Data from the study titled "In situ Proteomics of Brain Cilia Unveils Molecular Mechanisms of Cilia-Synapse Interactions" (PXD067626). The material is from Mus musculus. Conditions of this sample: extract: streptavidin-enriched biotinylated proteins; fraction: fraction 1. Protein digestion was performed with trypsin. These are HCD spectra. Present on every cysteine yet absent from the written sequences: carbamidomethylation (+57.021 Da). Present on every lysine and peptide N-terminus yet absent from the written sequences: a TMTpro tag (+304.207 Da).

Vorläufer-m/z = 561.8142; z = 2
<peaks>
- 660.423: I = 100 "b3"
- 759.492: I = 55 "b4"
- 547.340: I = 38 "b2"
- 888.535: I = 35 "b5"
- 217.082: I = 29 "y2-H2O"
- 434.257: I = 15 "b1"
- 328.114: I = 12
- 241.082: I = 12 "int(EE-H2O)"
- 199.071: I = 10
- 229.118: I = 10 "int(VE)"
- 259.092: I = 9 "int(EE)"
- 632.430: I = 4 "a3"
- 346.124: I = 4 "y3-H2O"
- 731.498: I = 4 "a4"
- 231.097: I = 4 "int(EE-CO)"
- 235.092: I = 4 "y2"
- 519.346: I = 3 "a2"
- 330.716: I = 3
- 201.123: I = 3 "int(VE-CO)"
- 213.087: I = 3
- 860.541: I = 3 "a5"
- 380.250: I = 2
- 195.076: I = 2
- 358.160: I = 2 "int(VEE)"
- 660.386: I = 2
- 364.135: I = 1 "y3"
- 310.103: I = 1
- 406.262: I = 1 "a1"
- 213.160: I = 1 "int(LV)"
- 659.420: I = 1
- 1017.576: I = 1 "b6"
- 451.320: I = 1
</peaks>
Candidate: EILVEES (0.99)
Formula: C43[13C]7H84N8[15N]2O18
Monoisotopic mass: 1121.6141 Da
Matched intensity: 90%
Bonds covered: 6 of 6
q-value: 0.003
Protein match: Serine/threonine-protein phosphatase 4 catalytic subunit (Ppp4c, P97470)
Stretches of unproven order: none